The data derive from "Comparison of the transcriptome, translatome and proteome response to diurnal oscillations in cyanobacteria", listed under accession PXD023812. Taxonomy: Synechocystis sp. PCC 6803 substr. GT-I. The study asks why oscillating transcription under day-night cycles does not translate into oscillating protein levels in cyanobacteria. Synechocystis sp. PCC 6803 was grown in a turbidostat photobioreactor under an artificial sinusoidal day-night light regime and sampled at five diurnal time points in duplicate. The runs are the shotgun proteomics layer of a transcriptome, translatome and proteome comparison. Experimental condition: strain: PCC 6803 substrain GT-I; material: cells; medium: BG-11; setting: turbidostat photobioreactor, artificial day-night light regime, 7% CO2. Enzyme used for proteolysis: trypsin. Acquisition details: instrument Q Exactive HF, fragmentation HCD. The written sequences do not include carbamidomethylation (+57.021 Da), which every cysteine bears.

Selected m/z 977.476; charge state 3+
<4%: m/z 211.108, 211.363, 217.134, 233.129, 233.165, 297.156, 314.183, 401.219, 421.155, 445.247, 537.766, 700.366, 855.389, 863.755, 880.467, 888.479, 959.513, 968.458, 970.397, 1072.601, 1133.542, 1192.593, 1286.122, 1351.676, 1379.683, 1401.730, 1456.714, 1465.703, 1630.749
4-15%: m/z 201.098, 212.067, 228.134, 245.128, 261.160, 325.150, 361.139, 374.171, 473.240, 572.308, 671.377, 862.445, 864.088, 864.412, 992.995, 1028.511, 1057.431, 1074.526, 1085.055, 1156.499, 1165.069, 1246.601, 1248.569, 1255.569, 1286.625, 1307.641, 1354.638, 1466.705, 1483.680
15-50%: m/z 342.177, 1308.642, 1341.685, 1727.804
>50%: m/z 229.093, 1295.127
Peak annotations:
y7	862.445
y9	1074.526
y9++	537.766
y12	1341.685
y13	1456.714
y18++	992.995
y19++	1028.511
y20++	1085.055
y21++	1165.069
y22++	1246.601
y23++	1295.127
y23+++	863.755
y24++	1351.676
b2	229.093
b3	342.177
y23-H2O++	1286.122
y23-NH3++	1286.625
b2-NH3	212.067
b3-NH3	325.150
a2	201.098
a3	314.183
parent++	1465.703
internal-PYC	421.155
y23+++ isotope	864.088
Sequences that fit:
1. NNIPYCLAGSIRDDGPLPDTEMNLVR, probability 90%
Backbone bonds with an ion: 11 of 25 | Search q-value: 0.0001 | Taxon: Synechocystis sp. | Precursor neutral mass: 2929.406 Da | Residues the ladder does not order: G9-D13, G15-L17, P18-D19, T20-R26
Probably co-isolated: VQPFEVVVSDDSDDLYK (2+), giving b2 228.134, b6 700.366, y8 970.397, y9 1057.431, y10 1156.499, y11 1255.569, y12 1354.638, y13 1483.680, y14 1630.749, y15 1727.804